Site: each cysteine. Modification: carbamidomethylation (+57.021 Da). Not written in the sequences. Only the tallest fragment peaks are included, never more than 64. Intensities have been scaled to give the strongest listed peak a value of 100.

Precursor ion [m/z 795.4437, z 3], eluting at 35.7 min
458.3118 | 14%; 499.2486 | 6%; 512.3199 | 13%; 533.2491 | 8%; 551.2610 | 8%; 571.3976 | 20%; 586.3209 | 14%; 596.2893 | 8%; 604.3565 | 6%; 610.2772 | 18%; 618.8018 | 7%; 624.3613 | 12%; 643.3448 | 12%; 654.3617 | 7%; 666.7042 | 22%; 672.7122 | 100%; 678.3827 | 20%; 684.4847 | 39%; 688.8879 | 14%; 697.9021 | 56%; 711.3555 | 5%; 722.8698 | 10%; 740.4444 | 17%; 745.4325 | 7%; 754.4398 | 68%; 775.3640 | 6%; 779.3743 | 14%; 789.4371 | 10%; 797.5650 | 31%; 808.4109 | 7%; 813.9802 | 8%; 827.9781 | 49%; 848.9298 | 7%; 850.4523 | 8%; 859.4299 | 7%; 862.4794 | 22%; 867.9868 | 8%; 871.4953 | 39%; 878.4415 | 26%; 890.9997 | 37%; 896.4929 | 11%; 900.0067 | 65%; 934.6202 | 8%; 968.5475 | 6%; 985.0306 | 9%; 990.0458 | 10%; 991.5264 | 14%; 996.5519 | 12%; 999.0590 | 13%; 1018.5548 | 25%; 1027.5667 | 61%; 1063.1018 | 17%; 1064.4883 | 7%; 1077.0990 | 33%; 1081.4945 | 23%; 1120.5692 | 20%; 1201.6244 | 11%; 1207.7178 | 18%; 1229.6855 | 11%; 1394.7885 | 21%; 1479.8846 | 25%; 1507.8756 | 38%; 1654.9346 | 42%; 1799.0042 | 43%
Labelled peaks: no assignments
Interpretation: no peptide assigned
Observed mass: 2383.309 Da

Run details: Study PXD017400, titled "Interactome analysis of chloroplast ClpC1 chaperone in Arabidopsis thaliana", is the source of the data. Species sampled: Arabidopsis thaliana. Experimental condition: material: rosette leaf, StrepTactin affinity eluate. Digest: trypsin. Measured on Q Exactive.